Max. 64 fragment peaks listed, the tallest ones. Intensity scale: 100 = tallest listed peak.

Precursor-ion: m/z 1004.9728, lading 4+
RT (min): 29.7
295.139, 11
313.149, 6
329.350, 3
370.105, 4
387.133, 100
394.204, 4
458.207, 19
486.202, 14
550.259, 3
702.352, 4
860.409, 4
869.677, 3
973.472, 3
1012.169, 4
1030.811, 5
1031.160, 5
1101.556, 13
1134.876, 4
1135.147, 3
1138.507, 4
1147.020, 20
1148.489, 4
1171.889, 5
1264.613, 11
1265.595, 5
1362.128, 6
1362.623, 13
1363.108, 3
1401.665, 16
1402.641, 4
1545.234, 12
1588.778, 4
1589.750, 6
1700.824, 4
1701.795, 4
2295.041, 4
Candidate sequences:
  QQMVQPQ(deam)SPVAVSQSKPGC(cam)YDNGKHYQINQQWER (very low)
  Q(deam)QMVQPQSPVAVSQSKPGC(cam)YDNGKHYQINQQWER (very low)
  QQMVQ(deam)PQSPVAVSQSKPGC(cam)YDNGKHYQINQQWER (very low)
  QQ(deam)MVQPQSPVAVSQSKPGC(cam)YDNGKHYQINQQWER (very low)
Marked peaks, taking the likeliest candidate:
y18++	1147.020
y10	1401.665
y22++ 13C	1362.623
y8	1101.556
y26++	1545.234
y9	1264.613
y22++	1362.128
y13	1700.824
y18-NH3++	1138.507
y29++	1701.795
y29+++	1134.876
y6	860.409
y23-H2O++	1402.641
y27++	1588.778
y7	973.472

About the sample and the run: The sample is from Homo sapiens. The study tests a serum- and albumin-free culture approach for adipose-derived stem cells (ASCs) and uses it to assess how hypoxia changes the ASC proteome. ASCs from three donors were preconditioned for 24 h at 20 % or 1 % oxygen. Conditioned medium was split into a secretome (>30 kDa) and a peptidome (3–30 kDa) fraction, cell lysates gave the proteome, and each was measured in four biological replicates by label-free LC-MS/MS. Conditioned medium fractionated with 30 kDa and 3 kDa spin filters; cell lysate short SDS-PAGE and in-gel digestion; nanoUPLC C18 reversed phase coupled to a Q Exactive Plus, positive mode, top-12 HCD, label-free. Recorded for this sample: strain: primary adipose-derived stem cells; medium: StemPro E8 serum- and albumin-free medium; time: 24 h preconditioning; method: nanoUPLC C18 reversed phase, Q Exactive Plus, positive mode, label-free. The data were collected using HCD fragmentation.